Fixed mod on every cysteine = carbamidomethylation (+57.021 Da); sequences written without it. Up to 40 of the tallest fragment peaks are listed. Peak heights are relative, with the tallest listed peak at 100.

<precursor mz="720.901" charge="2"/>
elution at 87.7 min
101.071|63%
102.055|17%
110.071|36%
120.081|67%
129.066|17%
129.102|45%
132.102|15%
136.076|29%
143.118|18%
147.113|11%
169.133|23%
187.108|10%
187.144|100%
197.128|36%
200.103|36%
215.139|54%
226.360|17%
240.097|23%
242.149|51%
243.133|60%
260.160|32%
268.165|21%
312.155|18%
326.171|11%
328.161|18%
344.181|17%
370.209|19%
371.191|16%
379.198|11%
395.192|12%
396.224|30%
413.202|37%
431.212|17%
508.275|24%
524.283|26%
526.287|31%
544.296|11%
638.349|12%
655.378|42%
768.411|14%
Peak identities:
* 187.144 = a_2
* 101.071 = imm Q
* 243.133 = y_2-NH3
* 215.139 = b_2
* 242.149 = y_2-H2O
* 655.378 = y_6
* 413.202 = b_4-H2O
* 197.128 = b_2-H2O
* 200.103 = AQ internal
* 260.160 = y_2
* 526.287 = b_5-H2O
* 396.224 = PVAQ internal
* 524.283 = PVAQQ internal
* 268.165 = PVA internal
* 370.209 = y_3-H2O
* 328.161 = AQQ internal
* 431.212 = b_4
* 102.055 = imm E
* 344.181 = b_3
* 371.191 = y_3-NH3
* 132.102 = y_1
* 768.411 = b_7-H2O
* 638.349 = y_6-NH3
* 326.171 = b_3-H2O
* 544.296 = b_5
Match: TIESILEPVAQQI
Conf.: 99%
Other contenders: nothing close
Share of listed intensity explained: 68%; Protein: Vinculin (VCL, P18206); Location: 8-20; Residues whose order the peaks leave open: T1-I2, L6-E7, P8-Q11

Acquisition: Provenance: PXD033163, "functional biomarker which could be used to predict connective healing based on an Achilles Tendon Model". The sample was sourced from Homo sapiens. Peptides were generated by digestion with trypsin. The peptide ions were fragmented by HCD.